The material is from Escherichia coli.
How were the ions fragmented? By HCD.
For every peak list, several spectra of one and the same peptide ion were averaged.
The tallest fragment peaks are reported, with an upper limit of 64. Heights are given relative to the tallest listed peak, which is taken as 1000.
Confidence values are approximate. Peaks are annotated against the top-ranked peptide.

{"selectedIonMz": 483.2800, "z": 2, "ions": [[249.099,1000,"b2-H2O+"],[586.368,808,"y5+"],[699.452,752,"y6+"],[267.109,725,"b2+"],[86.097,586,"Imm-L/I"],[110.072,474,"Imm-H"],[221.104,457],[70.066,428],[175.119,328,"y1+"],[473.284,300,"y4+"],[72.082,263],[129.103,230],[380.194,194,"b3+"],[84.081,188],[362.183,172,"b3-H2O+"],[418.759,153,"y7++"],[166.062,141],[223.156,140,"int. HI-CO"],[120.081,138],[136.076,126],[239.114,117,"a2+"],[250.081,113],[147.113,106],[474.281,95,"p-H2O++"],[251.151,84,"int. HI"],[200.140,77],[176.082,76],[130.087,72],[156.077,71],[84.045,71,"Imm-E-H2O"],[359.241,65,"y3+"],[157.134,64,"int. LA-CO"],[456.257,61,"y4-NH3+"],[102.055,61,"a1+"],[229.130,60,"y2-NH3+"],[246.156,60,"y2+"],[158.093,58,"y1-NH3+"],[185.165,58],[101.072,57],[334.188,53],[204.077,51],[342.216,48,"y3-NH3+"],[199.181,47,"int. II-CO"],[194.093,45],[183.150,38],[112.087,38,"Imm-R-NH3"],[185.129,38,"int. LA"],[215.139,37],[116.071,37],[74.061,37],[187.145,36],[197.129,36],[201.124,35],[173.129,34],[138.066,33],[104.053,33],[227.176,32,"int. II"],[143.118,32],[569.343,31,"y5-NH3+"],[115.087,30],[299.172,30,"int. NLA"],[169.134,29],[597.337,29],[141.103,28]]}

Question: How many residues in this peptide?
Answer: The peptide has 8 residues.

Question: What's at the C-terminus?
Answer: Arginine (R).

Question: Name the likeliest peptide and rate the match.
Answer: EHIINLAR (0.99)

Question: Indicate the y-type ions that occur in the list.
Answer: y1, y2, y3, y4, y5, y6 and y7.

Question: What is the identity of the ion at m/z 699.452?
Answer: What appears at m/z 699.452 is y6+, namely the last 6 residues (IINLAR), charge 1+.

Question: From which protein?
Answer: tRNA sulfurtransferase (thiI, P77718), residues 322 to 329.